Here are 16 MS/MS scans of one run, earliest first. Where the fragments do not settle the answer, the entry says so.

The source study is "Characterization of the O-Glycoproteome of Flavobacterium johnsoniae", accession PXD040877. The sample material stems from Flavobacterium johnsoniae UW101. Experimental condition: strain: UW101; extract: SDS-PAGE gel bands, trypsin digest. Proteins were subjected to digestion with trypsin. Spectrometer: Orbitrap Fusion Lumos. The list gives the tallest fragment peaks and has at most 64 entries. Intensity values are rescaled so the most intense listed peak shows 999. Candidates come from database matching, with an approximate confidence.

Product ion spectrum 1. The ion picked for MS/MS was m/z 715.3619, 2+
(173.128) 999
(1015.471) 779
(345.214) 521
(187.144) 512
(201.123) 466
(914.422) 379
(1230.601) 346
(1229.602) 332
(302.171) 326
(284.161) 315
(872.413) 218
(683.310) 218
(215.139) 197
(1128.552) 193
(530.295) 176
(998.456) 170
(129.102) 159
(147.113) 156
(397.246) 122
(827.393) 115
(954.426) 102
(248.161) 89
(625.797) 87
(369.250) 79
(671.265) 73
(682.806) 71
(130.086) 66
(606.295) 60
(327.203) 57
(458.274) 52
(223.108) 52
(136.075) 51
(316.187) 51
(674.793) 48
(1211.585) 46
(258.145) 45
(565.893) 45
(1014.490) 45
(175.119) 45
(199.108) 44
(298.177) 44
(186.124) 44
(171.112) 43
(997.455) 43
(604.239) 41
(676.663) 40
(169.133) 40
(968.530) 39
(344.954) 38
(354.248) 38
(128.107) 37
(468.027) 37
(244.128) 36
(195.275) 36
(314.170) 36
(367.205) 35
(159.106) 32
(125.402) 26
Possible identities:
1) TVTITSN[Ammonia-loss]AEGQPTK - moderate
Assignments: 173.13 is a2, 1015.47 is y10, 345.21 is y3, 187.14 is int. TI-CO, 201.12 is b2, 914.42 is y9, 1230.60 is y12 isotope, 1229.60 is y12, 302.17 is b3, 284.16 is b3-H2O, 215.14 is int. TI, 1128.55 is y11, 530.30 is y5, 129.10 is y1-H2O, 147.11 is y1, 397.25 is b4-H2O, 827.39 is y8, 248.16 is y2, 130.09 is y1-NH3, 606.30 is y12-H2O^2+, 327.20 is y3-H2O, 316.19 is int. TIT, 1211.59 is y12-H2O, 199.11 is int. PT, 298.18 is int. TIT-H2O, 171.11 is int. PT-CO, 997.46 is y10-H2O

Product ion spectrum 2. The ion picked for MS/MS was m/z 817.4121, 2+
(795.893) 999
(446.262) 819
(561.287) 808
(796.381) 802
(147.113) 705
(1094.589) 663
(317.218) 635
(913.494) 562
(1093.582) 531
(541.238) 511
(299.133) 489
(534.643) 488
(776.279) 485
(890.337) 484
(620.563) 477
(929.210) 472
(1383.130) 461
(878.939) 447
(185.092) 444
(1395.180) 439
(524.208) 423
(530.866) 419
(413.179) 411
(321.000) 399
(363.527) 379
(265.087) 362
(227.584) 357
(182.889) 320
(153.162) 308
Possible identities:
1) [Delta:H(2)C(2)]-TGNNQYQLKDEGIK - strong
Share of listed intensity explained: 46%
Backbone bonds with an ion: 8 of 13
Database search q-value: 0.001
Protein match: Uncharacterized protein (Fjoh_0601, A5FMD1)
Location: 1493-1506
Order not shown by the fragments: T1-G2, Y6-K9, G12-I13
Assignments: 446.26 is y4, 561.29 is y5, 147.11 is y1, 1094.59 is y9 isotope, 317.22 is y3, 913.49 is y8-NH3, 1093.58 is y9, 541.24 is b5, 299.13 is b3, 185.09 is b2, 524.21 is b5-NH3, 413.18 is b4

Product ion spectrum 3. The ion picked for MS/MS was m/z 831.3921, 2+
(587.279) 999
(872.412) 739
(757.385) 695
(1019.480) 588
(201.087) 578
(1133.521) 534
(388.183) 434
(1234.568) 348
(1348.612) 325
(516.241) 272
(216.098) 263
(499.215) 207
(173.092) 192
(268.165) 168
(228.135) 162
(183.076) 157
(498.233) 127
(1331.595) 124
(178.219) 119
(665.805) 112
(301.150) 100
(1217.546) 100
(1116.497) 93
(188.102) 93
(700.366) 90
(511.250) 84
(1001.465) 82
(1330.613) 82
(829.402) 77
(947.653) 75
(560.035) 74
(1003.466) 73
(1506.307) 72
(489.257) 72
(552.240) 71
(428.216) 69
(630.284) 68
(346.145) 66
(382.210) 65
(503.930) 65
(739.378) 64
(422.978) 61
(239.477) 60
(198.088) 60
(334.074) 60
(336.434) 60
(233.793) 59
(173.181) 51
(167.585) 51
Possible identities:
1) EAINTNFDGIAQSN[Ammonia-loss]GK - moderate
Assignments: 587.28 is y6, 872.41 is y9, 757.39 is y8, 1019.48 is y10, 201.09 is b2, 1133.52 is y11, 388.18 is y4, 1234.57 is y12, 1348.61 is y13, 516.24 is y5, 216.10 is int. NT, 499.22 is y5-NH3, 173.09 is a2, 228.14 is int. IN, 183.08 is b2-H2O, 498.23 is y5-H2O, 1331.60 is y13-NH3, 665.81 is y13-H2O^2+, 301.15 is y3, 1217.55 is y12-NH3, 1116.50 is y11-NH3, 188.10 is int. NT-CO, 700.37 is y7, 511.25 is b5-H2O, 1001.47 is y10-H2O, 1330.61 is y13-H2O, 428.22 is b4, 739.38 is y8-H2O, 198.09 is int. NT-H2O

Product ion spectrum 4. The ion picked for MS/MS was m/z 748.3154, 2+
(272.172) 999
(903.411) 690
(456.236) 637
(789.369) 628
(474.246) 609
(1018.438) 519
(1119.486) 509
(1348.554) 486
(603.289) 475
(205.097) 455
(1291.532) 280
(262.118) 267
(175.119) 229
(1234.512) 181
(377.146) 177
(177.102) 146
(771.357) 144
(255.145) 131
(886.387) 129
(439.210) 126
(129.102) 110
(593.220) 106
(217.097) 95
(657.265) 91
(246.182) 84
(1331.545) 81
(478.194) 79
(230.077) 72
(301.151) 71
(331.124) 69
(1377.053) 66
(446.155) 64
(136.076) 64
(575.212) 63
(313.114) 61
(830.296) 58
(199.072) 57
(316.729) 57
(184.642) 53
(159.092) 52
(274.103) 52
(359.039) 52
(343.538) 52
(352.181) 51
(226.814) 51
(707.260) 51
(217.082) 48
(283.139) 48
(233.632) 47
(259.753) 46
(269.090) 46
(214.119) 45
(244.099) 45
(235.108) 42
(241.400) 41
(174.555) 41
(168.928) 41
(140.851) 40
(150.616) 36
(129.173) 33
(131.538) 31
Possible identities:
1) FGGDTDNWEW[Oxidation]PR - strong
Formula: C67H86N18O22
Share of listed intensity explained: 83%
Backbone bonds with an ion: 11 of 11
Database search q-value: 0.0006
Protein match: Dipeptidyl-peptidase (Fjoh_0416, A5FMW8)
Location: 205-216
Order not shown by the fragments: none
Assignments: 272.17 is y2, 903.41 is y6, 456.24 is y3-H2O, 789.37 is y5, 474.25 is y3, 1018.44 is y7, 1119.49 is y8, 1348.55 is y11, 603.29 is y4, 205.10 is b2, 1291.53 is y10, 262.12 is b3, 175.12 is y1, 1234.51 is y9, 377.15 is b4, 177.10 is a2, 771.36 is y5-H2O, 255.15 is y2-NH3, 886.39 is y6-NH3, 593.22 is b6, 478.19 is b5, 230.08 is int. DN, 331.12 is int. TDN, 446.16 is int. DTDN, 575.21 is b6-H2O, 313.11 is int. TDN-H2O, 199.07 is int. DT-H2O, 159.09 is immonium W, 274.10 is int. GDT, 707.26 is b7, 217.08 is int. DT

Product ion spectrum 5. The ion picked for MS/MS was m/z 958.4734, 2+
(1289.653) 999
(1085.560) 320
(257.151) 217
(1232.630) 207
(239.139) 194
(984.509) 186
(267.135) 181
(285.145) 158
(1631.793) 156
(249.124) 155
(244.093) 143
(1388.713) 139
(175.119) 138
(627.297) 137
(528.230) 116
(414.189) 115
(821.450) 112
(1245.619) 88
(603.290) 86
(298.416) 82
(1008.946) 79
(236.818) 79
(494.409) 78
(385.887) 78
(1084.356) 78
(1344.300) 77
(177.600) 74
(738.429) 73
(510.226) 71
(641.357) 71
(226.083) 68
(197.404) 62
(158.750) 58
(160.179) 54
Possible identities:
1) [Acetyl]-EIENVGFTYTTTTNKR - moderate
Assignments: 1289.65 is y11, 1085.56 is y9, 257.15 is a2, 1232.63 is y10, 984.51 is y8, 267.14 is b2-H2O, 285.15 is b2, 1631.79 is y14, 249.12 is int. FT, 244.09 is int. EN, 1388.71 is y12, 175.12 is y1, 627.30 is b5, 528.23 is b4, 414.19 is b3, 821.45 is y7, 510.23 is b4-H2O, 226.08 is int. EN-H2O

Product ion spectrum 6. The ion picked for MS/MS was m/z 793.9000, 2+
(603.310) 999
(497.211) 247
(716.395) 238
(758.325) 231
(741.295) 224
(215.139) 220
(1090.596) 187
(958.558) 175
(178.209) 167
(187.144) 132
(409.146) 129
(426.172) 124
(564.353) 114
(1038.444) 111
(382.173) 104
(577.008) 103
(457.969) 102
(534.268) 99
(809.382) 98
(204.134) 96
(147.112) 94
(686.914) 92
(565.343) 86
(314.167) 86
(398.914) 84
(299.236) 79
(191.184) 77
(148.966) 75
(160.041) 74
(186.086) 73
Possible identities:
1) [Delta:H(2)C(2)]-NGNNANFILPSNTGK - moderate
Assignments: 603.31 is y6, 497.21 is b5, 716.40 is y7, 758.33 is b7, 741.30 is b7-NH3, 1090.60 is y10, 409.15 is b4-NH3, 426.17 is b4, 204.13 is y2, 147.11 is y1, 186.09 is int. NA

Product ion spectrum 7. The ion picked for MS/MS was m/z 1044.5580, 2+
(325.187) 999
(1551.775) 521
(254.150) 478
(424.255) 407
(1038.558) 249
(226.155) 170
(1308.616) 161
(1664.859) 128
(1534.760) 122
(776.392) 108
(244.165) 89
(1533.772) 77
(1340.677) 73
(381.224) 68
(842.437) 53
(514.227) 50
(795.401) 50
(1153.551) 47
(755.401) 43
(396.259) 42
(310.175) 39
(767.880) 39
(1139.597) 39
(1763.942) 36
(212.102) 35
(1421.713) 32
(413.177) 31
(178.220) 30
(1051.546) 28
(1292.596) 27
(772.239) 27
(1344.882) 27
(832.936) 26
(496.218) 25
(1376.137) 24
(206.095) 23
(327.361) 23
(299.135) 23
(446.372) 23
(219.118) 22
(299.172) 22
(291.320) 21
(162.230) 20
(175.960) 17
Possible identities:
1) [Delta:H(2)C(2)]-NLAVLPNSNTPVSSTSVHPK - strong
Share of listed intensity explained: 85%
Backbone bonds with an ion: 11 of 19
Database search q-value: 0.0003
Protein match: T9SS type B sorting domain-containing protein (Fjoh_4934, A5FA40)
Location: 176-195
Order not shown by the fragments: N1-L2, P6-N7, S8-N9, P11-V12, S14-V17, P19-K20
Assignments: 325.19 is b3, 1551.78 is y15, 254.15 is b2, 424.26 is b4, 1038.56 is y10, 226.16 is a2, 1664.86 is y16, 1534.76 is y15-NH3, 776.39 is y15^2+, 244.17 is y2, 1533.77 is y15-H2O, 1340.68 is y13, 381.22 is y3, 842.44 is y8, 514.23 is int. PNSNT, 755.40 is y7, 396.26 is a4, 767.88 is y15-NH3^2+, 1139.60 is y11, 1763.94 is y17, 212.10 is int. PN, 413.18 is int. PNSN, 832.94 is y16^2+, 299.14 is int. PNS

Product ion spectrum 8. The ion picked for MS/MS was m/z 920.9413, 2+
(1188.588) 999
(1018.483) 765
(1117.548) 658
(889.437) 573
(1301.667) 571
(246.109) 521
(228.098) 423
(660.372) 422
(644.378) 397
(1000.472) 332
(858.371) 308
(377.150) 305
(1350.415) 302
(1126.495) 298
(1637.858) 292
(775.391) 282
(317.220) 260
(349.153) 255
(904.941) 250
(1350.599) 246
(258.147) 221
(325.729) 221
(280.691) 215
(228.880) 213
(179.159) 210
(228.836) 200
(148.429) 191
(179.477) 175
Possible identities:
1) STGMYLAVENN[Deamidated]GTANGLK - strong
Formula: C77H125N21O29S
Share of listed intensity explained: 63%
Backbone bonds with an ion: 10 of 17
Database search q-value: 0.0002
Protein match: Candidate beta-glycosidase glycoside hydrolase family 5 (Fjoh_1905, A5FIN0)
Location: 535-552
Order not shown by the fragments: S1-G3, G12-N15, G16-K18
Assignments: 1188.59 is y12, 1018.48 is y10, 1117.55 is y11, 889.44 is y9, 1301.67 is y13, 246.11 is b3, 228.10 is b3-H2O, 660.37 is y7, 1000.47 is y10-H2O, 377.15 is b4, 775.39 is y8, 317.22 is y3, 349.15 is a4

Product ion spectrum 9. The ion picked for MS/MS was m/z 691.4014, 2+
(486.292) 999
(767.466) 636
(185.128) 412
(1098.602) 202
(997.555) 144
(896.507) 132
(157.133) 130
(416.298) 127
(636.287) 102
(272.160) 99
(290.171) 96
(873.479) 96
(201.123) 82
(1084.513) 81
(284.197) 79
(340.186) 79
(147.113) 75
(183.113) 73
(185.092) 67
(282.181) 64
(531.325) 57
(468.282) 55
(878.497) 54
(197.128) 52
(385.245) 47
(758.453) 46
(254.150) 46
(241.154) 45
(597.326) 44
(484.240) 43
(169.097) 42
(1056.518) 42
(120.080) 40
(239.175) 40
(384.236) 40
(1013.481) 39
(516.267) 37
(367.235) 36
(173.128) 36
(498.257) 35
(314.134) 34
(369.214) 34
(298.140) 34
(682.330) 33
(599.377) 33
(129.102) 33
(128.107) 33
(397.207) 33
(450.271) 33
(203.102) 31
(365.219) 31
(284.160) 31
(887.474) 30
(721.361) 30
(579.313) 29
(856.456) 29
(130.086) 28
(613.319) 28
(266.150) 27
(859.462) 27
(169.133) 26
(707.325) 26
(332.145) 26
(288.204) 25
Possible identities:
1) LAVTTEPAIPVE[Methyl]K - strong
Formula: C63H108N14O20
Share of listed intensity explained: 75%
Backbone bonds with an ion: 9 of 12
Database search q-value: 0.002
Protein match: Candidate beta-1,3-glucanase Glycoside hydrolase family 16 (Fjoh_4177, A5FC91)
Location: 365-377
Order not shown by the fragments: L1-A2, P7-A8, P10-V11
Assignments: 486.29 is b5, 767.47 is y7, 185.13 is b2, 1098.60 is y10, 997.56 is y9, 896.51 is b9, 157.13 is a2, 272.16 is y2-H2O, 290.17 is y2, 201.12 is int. VT, 284.20 is b3, 340.19 is int. PVE[Methyl], 147.11 is y1, 183.11 is int. VT-H2O, 185.09 is int. TT-H2O, 282.18 is int. PAI, 468.28 is b5-H2O, 878.50 is b9-H2O, 197.13 is int. PV, 385.25 is b4, 597.33 is b6-H2O, 169.10 is int. PA, 384.24 is y7^2+, 367.24 is b4-H2O, 173.13 is int. VT-CO, 314.13 is int. TTE-H2O, 298.14 is int. EPA, 599.38 is y5, 129.10 is y1-H2O, 203.10 is int. TT, 130.09 is y1-NH3, 169.13 is int. PV-CO, 332.15 is int. TTE

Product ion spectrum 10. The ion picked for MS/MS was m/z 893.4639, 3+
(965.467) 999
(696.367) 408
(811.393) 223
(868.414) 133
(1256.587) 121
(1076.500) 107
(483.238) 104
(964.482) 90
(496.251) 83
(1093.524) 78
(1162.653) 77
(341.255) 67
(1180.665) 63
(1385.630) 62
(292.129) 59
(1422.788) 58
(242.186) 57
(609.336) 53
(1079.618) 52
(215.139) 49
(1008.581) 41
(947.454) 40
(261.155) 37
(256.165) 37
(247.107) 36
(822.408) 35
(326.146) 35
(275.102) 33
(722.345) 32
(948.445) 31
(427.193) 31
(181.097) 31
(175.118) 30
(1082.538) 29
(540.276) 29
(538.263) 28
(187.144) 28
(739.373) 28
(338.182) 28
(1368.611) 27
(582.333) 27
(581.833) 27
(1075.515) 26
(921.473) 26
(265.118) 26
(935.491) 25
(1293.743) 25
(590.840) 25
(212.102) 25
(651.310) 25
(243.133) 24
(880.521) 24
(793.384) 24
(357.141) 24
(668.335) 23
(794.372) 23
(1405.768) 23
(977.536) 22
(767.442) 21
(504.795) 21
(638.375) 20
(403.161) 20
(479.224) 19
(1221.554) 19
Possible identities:
1) IKVPNNTLGAATIEYQPGN[Deamidated]SIGTYR - very strong
Formula: C118H188N32O39
Share of listed intensity explained: 88%
Backbone bonds with an ion: 18 of 24
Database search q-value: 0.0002
Protein match: YD repeat protein (Fjoh_0606, A5FMC0)
Location: 3051-3075
Order not shown by the fragments: I1-K2, P4-T7, G9-A10, G22-T23
Assignments: 965.47 is y9, 696.37 is y6, 811.39 is y7, 868.41 is y8, 1256.59 is y11, 1076.50 is y10-NH3, 483.24 is y9^2+, 496.25 is y4, 1093.52 is y10, 1162.65 is b12-H2O, 341.26 is b3, 1180.67 is b12, 1385.63 is y12, 292.13 is int. YQ, 1422.79 is b14, 242.19 is b2, 609.34 is y5, 1079.62 is b11, 215.14 is int. TL, 1008.58 is b10, 947.45 is y9-H2O, 247.11 is int. TY-H2O, 326.15 is int. PNN, 948.45 is y9-NH3, 427.19 is int. PNNT, 175.12 is y1, 540.28 is int. PNNTL, 538.26 is y10-H2O^2+, 187.14 is int. TL-CO, 338.18 is y2, 1368.61 is y12-NH3, 582.33 is b12-H2O^2+ isotope, 581.83 is b12-H2O^2+, 1075.52 is y10-H2O, 265.12 is int. TY, 1293.74 is b13, 590.84 is b12^2+, 212.10 is int. PN, 243.13 is int. IE, 880.52 is b8, 793.38 is y7-H2O, 357.14 is int. PGN[Deamidated]S, 794.37 is y7-NH3, 1405.77 is b14-NH3, 767.44 is b7, 504.80 is b10^2+, 638.38 is b13-H2O^2+, 479.22 is y4-NH3

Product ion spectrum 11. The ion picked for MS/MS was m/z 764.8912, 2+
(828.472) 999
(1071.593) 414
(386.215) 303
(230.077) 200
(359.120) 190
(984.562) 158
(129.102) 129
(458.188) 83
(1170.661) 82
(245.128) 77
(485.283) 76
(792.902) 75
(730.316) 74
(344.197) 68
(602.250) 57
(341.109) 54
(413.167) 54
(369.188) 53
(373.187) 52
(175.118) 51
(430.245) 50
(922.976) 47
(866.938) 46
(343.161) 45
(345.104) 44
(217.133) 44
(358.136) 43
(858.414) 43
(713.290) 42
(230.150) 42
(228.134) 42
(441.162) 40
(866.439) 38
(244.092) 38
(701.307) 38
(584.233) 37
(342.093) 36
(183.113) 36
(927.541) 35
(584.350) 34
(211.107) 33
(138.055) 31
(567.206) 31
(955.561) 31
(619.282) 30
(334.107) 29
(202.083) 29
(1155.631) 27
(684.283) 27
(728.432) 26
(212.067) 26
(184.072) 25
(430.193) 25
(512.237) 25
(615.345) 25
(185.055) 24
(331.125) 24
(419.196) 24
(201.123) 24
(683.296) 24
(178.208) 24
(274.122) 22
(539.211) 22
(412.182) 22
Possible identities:
1) NN[Deamidated]EVSGVPFVVPGGR - moderate
2) N[Deamidated]NEVSGVPFVVPGGR - very weak
Protein match: Candidate alpha,alpha-trehalase Glycoside hydrolase family 37 (Fjoh_1262, A5FKH1)
Location: 179-193
Assignments (top candidate): 828.47 is y8, 1071.59 is y11, 386.22 is y4, 230.08 is b2, 359.12 is b3, 984.56 is y10, 458.19 is b4, 1170.66 is y12, 245.13 is int. PF, 485.28 is y5, 344.20 is int. VPF, 341.11 is b3-H2O, 369.19 is y4-NH3, 175.12 is y1, 217.13 is int. PF-CO, 441.16 is b4-NH3, 701.31 is b7, 584.23 is b6-H2O, 342.09 is b3-NH3, 927.54 is y9, 584.35 is y6, 202.08 is a2, 684.28 is b7-NH3, 212.07 is b2-H2O, 430.19 is a4, 331.13 is a3, 683.30 is b7-H2O

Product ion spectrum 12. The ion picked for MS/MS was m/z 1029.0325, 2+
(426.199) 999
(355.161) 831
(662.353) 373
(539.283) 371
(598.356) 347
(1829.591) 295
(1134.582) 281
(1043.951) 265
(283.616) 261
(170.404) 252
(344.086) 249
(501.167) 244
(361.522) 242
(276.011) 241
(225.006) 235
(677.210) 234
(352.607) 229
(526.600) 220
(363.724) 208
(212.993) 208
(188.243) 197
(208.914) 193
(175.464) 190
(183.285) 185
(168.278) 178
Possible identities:
1) [Delta:H(2)C(2)]-EAQALGVLDGVTTNPSLM[Oxidation]AK - weak
Assignments: 426.20 is b4, 355.16 is b3, 662.35 is y6, 539.28 is b5, 598.36 is y6-CH4SO, 1134.58 is y11

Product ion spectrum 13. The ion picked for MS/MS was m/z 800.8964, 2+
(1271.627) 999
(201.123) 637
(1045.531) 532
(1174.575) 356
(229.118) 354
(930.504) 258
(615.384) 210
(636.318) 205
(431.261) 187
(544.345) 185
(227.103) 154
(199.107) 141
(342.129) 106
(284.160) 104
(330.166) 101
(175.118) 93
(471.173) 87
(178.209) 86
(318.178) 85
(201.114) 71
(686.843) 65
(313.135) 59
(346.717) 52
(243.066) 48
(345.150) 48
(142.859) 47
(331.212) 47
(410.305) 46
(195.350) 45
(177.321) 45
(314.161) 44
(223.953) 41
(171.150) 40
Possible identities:
1) DLTPEDEWALLE[Methyl]R - strong
Formula: C71H109N17O25
Share of listed intensity explained: 85%
Backbone bonds with an ion: 10 of 12
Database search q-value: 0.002
Protein match: Deoxyhypusine synthase (Fjoh_2810, A5FG35)
Location: 95-107
Order not shown by the fragments: D1-L2, E7-W8
Assignments: 1271.63 is y10, 201.12 is a2, 1045.53 is y8, 1174.58 is y9, 229.12 is b2, 930.50 is y7, 615.38 is y5, 636.32 is y10^2+, 431.26 is y3, 544.35 is y4, 227.10 is int. PE, 199.11 is int. TP, 342.13 is int. PED, 330.17 is b3, 175.12 is y1, 471.17 is int. PEDE, 318.18 is y2, 686.84 is y11^2+

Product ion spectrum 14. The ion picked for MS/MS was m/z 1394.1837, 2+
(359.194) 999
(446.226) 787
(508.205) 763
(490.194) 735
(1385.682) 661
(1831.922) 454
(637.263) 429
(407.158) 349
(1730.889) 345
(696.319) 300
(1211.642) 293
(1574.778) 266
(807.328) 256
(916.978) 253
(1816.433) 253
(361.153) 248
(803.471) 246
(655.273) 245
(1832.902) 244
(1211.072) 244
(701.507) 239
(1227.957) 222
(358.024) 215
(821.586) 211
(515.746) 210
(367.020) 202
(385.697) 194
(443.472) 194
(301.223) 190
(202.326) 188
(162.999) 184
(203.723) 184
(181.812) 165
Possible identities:
1) [Acetyl]-SGGYTFSTLTGVFTDRFVLSYSPDK - weak
Assignments: 359.19 is y3, 446.23 is y4, 508.21 is b5, 490.19 is b5-H2O, 1385.68 is parent-NH3^2+, 1831.92 is y16, 637.26 is b6-H2O, 407.16 is b4, 1730.89 is y15, 696.32 is y6, 1211.64 is y10, 1574.78 is y13, 655.27 is b6

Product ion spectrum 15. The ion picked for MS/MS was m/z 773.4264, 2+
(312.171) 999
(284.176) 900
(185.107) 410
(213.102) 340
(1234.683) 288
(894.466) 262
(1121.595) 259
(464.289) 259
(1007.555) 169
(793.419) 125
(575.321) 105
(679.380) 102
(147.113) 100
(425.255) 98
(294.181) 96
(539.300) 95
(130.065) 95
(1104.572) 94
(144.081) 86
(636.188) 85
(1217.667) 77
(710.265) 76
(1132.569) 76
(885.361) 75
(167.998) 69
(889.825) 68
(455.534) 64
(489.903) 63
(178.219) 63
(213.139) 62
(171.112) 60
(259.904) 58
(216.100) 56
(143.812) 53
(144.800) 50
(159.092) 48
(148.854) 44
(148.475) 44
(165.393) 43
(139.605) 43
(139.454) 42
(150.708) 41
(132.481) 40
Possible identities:
1) [Delta:H(2)C(2)]-VWLNLTNSQGLFK - strong
Share of listed intensity explained: 67%
Backbone bonds with an ion: 9 of 12
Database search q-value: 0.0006
Protein match: T9SS C-terminal target domain-containing protein (Fjoh_2703, A5FGD6)
Location: 57-69
Order not shown by the fragments: V1-W2, S8-Q9, G10-L11
Assignments: 312.17 is b2, 284.18 is a2, 1234.68 is y11, 894.47 is y8, 1121.60 is y10, 464.29 is y4, 1007.56 is y9, 793.42 is y7, 575.32 is y5-NH3, 679.38 is y6, 147.11 is y1, 425.26 is b3, 294.18 is y2, 539.30 is b4, 1104.57 is y10-NH3, 1217.67 is y11-NH3, 171.11 is int. GL, 216.10 is int. TN, 159.09 is immonium W

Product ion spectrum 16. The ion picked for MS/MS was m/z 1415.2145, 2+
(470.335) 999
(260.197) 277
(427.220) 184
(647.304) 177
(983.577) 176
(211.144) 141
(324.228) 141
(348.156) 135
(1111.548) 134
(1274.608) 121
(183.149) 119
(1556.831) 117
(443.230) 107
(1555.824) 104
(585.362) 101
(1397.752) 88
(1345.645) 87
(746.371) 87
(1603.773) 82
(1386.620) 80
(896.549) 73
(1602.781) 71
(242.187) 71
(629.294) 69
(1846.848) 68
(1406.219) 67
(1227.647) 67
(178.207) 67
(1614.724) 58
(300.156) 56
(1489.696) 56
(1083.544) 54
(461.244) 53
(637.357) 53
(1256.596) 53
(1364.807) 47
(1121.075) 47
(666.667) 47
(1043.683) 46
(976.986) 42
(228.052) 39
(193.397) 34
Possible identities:
1) [Acetyl]-FGTLEGVLDHYASGIEDSPTLDPILK - strong
Formula: C128H197N29O43
Share of listed intensity explained: 90%
Backbone bonds with an ion: 15 of 25
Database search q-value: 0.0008
Protein match: Cytochrome-c peroxidase (Fjoh_5007, A5F9V9)
Location: 284-309
Order not shown by the fragments: F1-T3, E5-G6, L8-H10, E16-D17, P19-L21, P23-I24, L25-K26
Assignments: 470.34 is y4, 260.20 is y2, 427.22 is int. PTLD, 647.30 is b6, 983.58 is y9, 211.14 is int. PI, 324.23 is int. PIL, 348.16 is b3, 1111.55 is b10, 1274.61 is b11, 183.15 is int. PI-CO, 1556.83 is y15 isotope, 443.23 is b4-H2O, 1555.82 is y15, 585.36 is y5, 1397.75 is y13, 1345.65 is b12, 746.37 is b7, 1603.77 is b15 isotope, 896.55 is y8, 1602.78 is b15, 242.19 is y2-H2O, 629.29 is b6-H2O, 1846.85 is b17, 1406.22 is parent-H2O^2+, 1227.65 is y11, 300.16 is int. LEG, 1489.70 is b14, 1083.54 is y20-NH3^2+, 461.24 is b4, 637.36 is int. PTLDPI, 1256.60 is b11-H2O, 976.99 is y18-H2O^2+